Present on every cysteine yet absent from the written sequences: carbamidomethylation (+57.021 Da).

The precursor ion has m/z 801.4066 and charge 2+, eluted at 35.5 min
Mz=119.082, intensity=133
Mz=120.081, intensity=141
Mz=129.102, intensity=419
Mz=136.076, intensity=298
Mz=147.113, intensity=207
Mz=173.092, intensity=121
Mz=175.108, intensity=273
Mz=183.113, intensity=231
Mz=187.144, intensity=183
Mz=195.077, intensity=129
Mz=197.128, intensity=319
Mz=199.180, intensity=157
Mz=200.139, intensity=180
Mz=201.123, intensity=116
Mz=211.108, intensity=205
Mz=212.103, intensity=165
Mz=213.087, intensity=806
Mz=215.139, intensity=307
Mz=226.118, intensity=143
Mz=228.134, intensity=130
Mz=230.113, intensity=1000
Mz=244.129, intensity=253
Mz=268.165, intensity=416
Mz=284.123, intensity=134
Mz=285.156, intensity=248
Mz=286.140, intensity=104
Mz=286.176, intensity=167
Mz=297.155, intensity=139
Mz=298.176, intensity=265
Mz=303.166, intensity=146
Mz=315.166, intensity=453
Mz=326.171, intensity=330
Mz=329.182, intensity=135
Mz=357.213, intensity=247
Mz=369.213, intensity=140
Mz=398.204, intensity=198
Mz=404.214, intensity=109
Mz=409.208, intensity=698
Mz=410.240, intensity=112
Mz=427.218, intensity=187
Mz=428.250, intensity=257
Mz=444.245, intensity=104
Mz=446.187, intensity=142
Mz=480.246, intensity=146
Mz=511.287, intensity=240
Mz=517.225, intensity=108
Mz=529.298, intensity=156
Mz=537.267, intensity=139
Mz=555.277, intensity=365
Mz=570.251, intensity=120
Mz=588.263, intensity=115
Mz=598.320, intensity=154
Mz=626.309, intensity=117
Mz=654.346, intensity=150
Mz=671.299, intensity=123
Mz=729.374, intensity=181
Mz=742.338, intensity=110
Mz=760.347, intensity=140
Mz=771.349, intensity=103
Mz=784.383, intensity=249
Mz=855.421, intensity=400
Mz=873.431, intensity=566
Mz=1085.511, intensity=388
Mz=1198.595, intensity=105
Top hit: ITAAATSGEAPDITQVG, 99%
Formula: C67H112N18O27 | Calculated monoisotopic mass: 1600.7944 Da | Error: +2.6 ppm | Bond coverage: 10 of 16 | Taxon: Acetivibrio thermocellus | Neutral mass: 1600.799 Da | Specificity: one end was not made by the enzyme | Stretches of unproven order: I1-T2, S7-A10, P11-D12, V16-G17
Peak annotations: 175.11 = y2, 187.14 = a2, 197.13 = b2-H2O, 215.14 = b2, 226.12 = internal TAA-H2O, 244.13 = internal TAA, 268.17 = b3-H2O, 284.12 = internal APD, 285.16 = y3-H2O, 286.14 = y3-NH3, 286.18 = b3, 303.17 = y3, 315.17 = internal TAAA, 326.17 = internal PDI, 329.18 = internal TQV, 357.21 = b4, 404.21 = y4, 410.24 = b5-H2O, 427.22 = internal PDIT, 428.25 = b5, 511.29 = b6-H2O, 529.30 = b6, 555.28 = internal PDITQ, 598.32 = b7-H2O, 654.35 = internal PDITQV, 729.37 = y7, 784.38 = b9-H2O, 855.42 = b10-H2O, 873.43 = b10, 1085.51 = b12, 1198.60 = b13

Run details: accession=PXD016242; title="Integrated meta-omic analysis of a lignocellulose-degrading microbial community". Proteins were cut into peptides with trypsin. Acquisition details: instrument Q Exactive, fragmentation HCD.